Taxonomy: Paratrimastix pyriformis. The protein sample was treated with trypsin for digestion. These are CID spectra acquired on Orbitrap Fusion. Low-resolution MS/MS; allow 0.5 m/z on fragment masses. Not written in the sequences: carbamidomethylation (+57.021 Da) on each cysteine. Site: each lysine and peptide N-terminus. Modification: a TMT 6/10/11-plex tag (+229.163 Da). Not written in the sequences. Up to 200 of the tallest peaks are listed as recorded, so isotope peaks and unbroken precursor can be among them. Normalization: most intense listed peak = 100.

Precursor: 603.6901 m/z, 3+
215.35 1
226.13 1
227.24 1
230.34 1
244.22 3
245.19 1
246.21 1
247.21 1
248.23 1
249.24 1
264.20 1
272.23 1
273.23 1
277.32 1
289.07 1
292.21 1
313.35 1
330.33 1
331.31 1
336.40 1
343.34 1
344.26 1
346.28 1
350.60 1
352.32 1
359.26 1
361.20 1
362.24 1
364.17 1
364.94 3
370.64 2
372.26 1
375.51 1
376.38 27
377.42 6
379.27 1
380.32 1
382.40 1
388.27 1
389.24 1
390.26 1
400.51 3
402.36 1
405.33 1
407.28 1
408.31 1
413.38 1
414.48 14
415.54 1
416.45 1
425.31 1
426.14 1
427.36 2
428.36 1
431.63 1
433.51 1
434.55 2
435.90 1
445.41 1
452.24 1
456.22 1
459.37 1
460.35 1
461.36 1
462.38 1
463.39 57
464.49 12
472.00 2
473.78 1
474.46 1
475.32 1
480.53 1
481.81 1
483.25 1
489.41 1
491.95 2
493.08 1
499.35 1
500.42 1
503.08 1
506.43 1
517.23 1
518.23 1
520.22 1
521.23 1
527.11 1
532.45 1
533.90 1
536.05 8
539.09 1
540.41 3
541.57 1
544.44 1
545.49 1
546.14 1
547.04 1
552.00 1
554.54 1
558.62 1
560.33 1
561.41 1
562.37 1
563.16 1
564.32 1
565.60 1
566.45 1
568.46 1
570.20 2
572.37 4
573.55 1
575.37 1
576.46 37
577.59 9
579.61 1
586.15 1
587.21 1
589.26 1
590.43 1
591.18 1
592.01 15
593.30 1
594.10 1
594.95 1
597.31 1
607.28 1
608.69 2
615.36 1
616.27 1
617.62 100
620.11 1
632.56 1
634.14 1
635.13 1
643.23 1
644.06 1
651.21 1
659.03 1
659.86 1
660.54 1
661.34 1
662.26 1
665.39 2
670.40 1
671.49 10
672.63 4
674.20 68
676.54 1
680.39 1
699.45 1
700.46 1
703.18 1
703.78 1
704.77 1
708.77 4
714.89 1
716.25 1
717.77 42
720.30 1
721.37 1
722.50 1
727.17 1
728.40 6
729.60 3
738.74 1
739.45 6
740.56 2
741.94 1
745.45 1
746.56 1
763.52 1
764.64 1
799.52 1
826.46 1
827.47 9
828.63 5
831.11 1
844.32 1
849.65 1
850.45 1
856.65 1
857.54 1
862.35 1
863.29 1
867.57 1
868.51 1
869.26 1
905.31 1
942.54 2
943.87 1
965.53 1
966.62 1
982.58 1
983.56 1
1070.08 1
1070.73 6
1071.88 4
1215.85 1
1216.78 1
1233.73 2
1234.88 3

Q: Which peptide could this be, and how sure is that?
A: TAGLVGVDQYISK
Probability: 0.99

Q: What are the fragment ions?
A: b6^2 = 364.94; y1 = 376.38; y1 iso1 = 377.42; b7^2 = 414.48; y2 = 463.39; y2 iso1 = 464.49; b8^2 = 472.00; y6^2 = 491.95; b9^2 = 536.05; y8^2 = 570.20; b4 = 572.37; b4 iso1 = 573.55; y3 = 576.46; y3 iso1 = 577.59; b10^2 = 617.62; b5 = 671.49; b5 iso1 = 672.63; b11^2 = 674.20; b12^2 = 717.77; b6 = 728.40; b6 iso1 = 729.60; y4 = 739.45; y4 iso1 = 740.56; b7 = 827.47; b7 iso1 = 828.63; b8 = 942.54; b9 = 1070.73; b9 iso1 = 1071.88; b10 = 1233.73

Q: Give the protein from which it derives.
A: Elongation factor 2 (PAPYR_8680, A0ABQ8UCI6), residues 513 to 525 (shared; other genes: 1).